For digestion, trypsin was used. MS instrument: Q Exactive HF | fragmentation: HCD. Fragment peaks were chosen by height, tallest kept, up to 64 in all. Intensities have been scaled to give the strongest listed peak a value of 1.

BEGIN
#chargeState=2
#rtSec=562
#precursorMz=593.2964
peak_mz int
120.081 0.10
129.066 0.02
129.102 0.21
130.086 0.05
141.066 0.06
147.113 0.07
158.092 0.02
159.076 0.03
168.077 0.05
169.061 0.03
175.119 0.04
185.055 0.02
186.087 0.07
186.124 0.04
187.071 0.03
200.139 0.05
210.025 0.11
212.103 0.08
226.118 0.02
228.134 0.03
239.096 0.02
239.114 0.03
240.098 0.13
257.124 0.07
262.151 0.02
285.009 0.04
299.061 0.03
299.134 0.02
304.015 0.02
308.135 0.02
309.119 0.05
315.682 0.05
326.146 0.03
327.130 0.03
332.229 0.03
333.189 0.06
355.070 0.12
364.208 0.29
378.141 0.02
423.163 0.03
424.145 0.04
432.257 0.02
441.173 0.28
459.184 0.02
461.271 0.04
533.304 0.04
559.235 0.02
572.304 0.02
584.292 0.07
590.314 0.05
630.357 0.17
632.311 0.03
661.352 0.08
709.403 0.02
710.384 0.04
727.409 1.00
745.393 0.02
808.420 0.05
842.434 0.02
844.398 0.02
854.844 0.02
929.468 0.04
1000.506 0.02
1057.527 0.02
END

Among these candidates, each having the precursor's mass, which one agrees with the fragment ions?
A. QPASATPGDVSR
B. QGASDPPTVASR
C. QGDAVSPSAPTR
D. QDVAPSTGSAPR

Candidate B. Number of matched b and y ions: 4 for A, 16 for B, 4 for C and 2 for D.

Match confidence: confident, 99%
Interpreted peaks: 175.119 is y1+, 262.151 is y2+, 333.189 is y3+, 432.257 is y4+, 533.304 is y5+, 630.357 is y6+, 315.682 is y6++, 727.409 is y7+, 364.208 is y7++, 842.434 is y8+, 929.468 is y9+, 1000.506 is y10+, 1057.527 is y11+, 186.087 is b2+, 257.124 is b3+, 459.184 is b5+, 709.403 is y7-H2O+, 710.384 is y7-NH3+, 168.077 is b2-H2O+, 169.061 is b2-NH3+, 239.114 is b3-H2O+, 240.098 is b3-NH3+, 326.146 is b4-H2O+, 327.130 is b4-NH3+, 441.173 is b5-H2O+, 158.092 is a2+, 584.292 is p-H2O++, 129.066 is GA internal, 141.066 is AS-H2O internal, 159.076 is AS internal